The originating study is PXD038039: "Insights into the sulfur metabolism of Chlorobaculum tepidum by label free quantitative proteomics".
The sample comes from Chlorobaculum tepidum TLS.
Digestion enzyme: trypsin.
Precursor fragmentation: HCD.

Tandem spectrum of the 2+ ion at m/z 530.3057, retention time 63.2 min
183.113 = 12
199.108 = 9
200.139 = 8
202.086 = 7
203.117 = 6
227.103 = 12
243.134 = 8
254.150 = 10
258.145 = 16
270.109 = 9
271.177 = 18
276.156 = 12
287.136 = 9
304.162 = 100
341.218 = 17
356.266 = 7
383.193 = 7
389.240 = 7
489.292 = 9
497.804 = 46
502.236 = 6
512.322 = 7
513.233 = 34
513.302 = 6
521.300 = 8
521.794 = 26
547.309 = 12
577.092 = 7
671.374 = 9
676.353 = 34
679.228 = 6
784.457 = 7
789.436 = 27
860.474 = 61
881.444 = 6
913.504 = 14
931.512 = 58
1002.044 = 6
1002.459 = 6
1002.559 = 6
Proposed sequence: KAAIESALEK, probability 0.99
PTMs: none | Elemental formula: C46H82N12O16 | Monoisotopic mass: 1058.5972 Da | Bonds covered: 8 of 9 | Protein match: Chaperone protein DnaK (dnaK, Q8KEP3) | Residues whose order the peaks leave open: S6-A7
Marked peaks:
276.156: y2 +EK
389.240: y3 +L
547.309: y5 +SA
676.353: y6 +E
789.436: y7 +I
860.474: y8 +A
931.512: y9 +A
200.139: b2 +KA
271.177: b3 +A
513.302: b5 +IE
671.374: b7 +SA
784.457: b8 +L
913.504: b9 +E
258.145: y2-H2O
183.113: b2-NH3
254.150: b3-NH3
521.300: prec-H2O^2
521.794: prec-NH3^2
243.134: int. IE